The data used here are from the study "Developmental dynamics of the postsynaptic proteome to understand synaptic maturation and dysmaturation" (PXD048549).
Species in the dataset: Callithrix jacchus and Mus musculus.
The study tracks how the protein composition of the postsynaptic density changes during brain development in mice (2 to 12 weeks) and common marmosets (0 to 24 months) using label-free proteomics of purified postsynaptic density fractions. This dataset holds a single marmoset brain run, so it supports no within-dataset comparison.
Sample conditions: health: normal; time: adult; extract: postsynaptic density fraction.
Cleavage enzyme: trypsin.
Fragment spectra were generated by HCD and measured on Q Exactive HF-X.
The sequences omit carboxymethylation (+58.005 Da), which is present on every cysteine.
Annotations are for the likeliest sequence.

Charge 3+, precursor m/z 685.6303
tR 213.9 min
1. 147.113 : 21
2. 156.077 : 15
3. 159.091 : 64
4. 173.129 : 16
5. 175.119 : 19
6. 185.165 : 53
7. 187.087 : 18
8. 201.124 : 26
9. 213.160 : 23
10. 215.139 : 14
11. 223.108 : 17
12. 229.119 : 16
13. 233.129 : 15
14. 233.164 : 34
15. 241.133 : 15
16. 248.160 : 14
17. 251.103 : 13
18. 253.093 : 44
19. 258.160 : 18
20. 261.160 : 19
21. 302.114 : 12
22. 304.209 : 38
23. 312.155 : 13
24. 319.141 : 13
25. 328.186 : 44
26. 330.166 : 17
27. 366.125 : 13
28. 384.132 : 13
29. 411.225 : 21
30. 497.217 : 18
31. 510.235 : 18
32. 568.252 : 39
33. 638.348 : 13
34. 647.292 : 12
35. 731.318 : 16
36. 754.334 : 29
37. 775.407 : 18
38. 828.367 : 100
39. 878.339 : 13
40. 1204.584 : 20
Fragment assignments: y1 +R = 175.119, y6 = 878.339, b2 +IF = 261.160, a2 = 233.164
Match: IFTPYFNYMHECFER
ID confidence: toss-up, 60%
Measured neutral mass: 2053.869 Da
Looks chimeric with: HDMLAWVNDSLHLNYTK/3 at m/z 686.34, with y1 = 147.113, y2 = 248.160, b2 = 253.093, b3 = 384.132, y3 = 411.225, b4 = 497.217, b5 = 568.252, y5 = 638.348, b6 = 754.334, y6 = 775.407